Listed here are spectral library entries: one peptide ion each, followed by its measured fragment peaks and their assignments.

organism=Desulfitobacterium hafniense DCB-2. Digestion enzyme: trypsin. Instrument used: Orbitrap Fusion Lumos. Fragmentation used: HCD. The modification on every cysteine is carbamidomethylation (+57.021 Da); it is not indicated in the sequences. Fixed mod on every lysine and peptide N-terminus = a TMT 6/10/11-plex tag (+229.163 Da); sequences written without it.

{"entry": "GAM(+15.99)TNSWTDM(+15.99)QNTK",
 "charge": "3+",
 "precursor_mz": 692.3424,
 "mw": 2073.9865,
 "mz_array": [110.072, 136.077, 159.093, 175.120, 178.253, 182.046, 230.172, 271.081, 323.660, 330.237, 358.232, 376.279, 404.201, 477.328, 505.269, 533.287, 574.344, 591.372, 606.318, 656.363, 662.331, 664.324, 683.362, 702.404, 715.399, 719.431, 720.361, 743.395, 779.400, 785.444, 789.384, 802.472, 807.393, 900.442, 901.483, 917.499, 1000.515, 1001.516, 1018.545, 1145.554],
 "intensity_array": [36.1, 14.0, 97.7, 18.2, 64.2, 22.6, 63.6, 33.9, 15.3, 16.1, 34.5, 94.8, 15.4, 77.2, 36.0, 15.0, 16.0, 100.0, 15.3, 39.7, 18.3, 21.0, 16.3, 51.0, 20.1, 39.0, 59.2, 41.4, 17.9, 15.4, 22.1, 19.0, 58.7, 23.4, 20.9, 23.9, 21.2, 24.0, 31.6, 29.0],
 "assignment": ["", "", "imm. W", "", "", "", "intact tag", "", "", "a2", "b2", "y1", "", "y2", "b3", "", "y3-NH3", "y3", "b4", "b5-CH4SO", "", "", "", "y4-NH3", "", "y4", "b5", "b6-CH4SO", "a6", "", "b6-H2O", "y5-CH4SO", "b6", "", "", "y6-CH4SO", "", "", "y7-CH4SO", "b9-CH4SO"]}
Confidence: near certain, 99%

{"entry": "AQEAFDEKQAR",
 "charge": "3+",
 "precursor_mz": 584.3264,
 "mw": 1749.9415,
 "mz_array": [101.444, 101.861, 102.056, 102.379, 106.168, 116.106, 120.081, 120.172, 150.752, 153.694, 175.120, 178.248, 178.255, 230.172, 235.538, 240.705, 243.864, 246.298, 302.572, 429.270, 430.765, 450.848, 552.838, 615.640, 629.351, 643.379, 660.495, 790.415, 797.423, 798.927, 837.357, 891.448, 952.705, 1076.879, 1193.653],
 "intensity_array": [5.4, 5.9, 6.6, 5.4, 5.3, 5.7, 10.5, 6.3, 8.2, 9.3, 24.8, 26.8, 100.0, 35.8, 9.6, 11.3, 8.8, 8.4, 10.3, 11.7, 24.3, 11.4, 10.4, 10.6, 13.6, 11.2, 9.5, 13.6, 45.0, 30.8, 9.8, 22.8, 12.2, 10.8, 10.4],
 "assignment": ["", "", "imm. E", "", "", "", "imm. F", "", "", "", "y1", "", "", "intact tag", "", "", "", "", "", "b2", "y5^2", "", "", "", "b4", "", "", "", "", "", "", "b6", "", "", "y8"]}
Confidence: near certain, 99%

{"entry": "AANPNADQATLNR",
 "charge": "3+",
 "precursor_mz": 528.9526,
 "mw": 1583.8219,
 "mz_array": [158.094, 167.083, 175.120, 178.252, 212.105, 230.172, 238.121, 244.095, 257.097, 269.665, 272.138, 273.215, 289.164, 301.210, 302.119, 318.174, 326.687, 344.253, 372.248, 381.144, 385.221, 389.274, 402.249, 417.249, 441.270, 458.297, 486.292, 497.268, 503.297, 516.318, 574.335, 645.360, 657.381, 685.368, 697.388, 702.394, 817.421, 866.425, 888.458, 900.461],
 "intensity_array": [7.6, 8.7, 31.5, 10.2, 18.6, 15.0, 12.2, 4.6, 5.6, 5.2, 12.4, 7.2, 7.7, 12.1, 7.1, 8.9, 8.5, 6.3, 26.4, 15.4, 5.3, 4.9, 7.9, 7.5, 12.0, 11.3, 100.0, 12.3, 20.6, 8.8, 25.7, 10.0, 8.0, 11.3, 8.3, 17.6, 12.1, 4.3, 9.9, 6.4],
 "assignment": ["y1-NH3", "", "y1", "", "int NP", "intact tag", "", "int DQ", "", "", "y2-NH3", "a1", "y2", "b1", "", "", "", "a2", "b2", "", "y3-NH3", "", "y3", "", "", "a3", "b3", "", "y4", "", "y5", "", "", "y6-NH3", "b5", "y6", "y7", "b7-NH3", "y8", ""]}
Confidence: near certain, 99%